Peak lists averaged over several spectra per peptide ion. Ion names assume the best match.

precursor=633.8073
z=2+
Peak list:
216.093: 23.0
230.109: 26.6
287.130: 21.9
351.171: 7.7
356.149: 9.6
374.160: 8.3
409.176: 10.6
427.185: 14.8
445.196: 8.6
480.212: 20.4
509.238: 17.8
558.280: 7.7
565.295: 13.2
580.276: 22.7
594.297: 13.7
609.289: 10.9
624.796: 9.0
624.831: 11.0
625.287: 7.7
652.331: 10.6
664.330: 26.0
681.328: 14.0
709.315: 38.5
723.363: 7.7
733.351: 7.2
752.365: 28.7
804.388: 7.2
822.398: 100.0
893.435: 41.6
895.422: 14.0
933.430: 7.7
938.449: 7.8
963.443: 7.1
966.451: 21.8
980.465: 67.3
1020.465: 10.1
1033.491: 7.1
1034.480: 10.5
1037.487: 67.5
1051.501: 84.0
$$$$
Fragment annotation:
y2+	230.109
y5+	509.238
y6+	580.276
y7+	709.315
y8+	822.398
y9+	893.435
y10+	980.465
y11+	1051.501
b2+	216.093
b3+	287.130
b4+	374.160
b5+	445.196
b6+	558.280
b9+	895.422
b10+	966.451
b11+	1037.487
y8-H2O+	804.388
y10-NH3+	963.443
y11-H2O+	1033.491
y11-NH3+	1034.480
b4-H2O+	356.149
b5-H2O+	427.185
b11-NH3+	1020.465
a10+	938.449
p-H2O++	624.796
p-NH3++	625.287
internal AHAA	351.171
internal EAHA	409.176
Proposed sequence: SQASALEAHAAPN [99%]
Modifications: none | Formula: C52H83N17O20 | Calculated mass: 1265.6000 Da | Intensity explained: 80% | Bond coverage: 10 of 12 | From protein: Malate dehydrogenase, cytoplasmic (Q08062) | Location: 112-124 | Protein's organism: Zea mays

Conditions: In terms of species, the sample is from Zea mays. Fragmented using CID.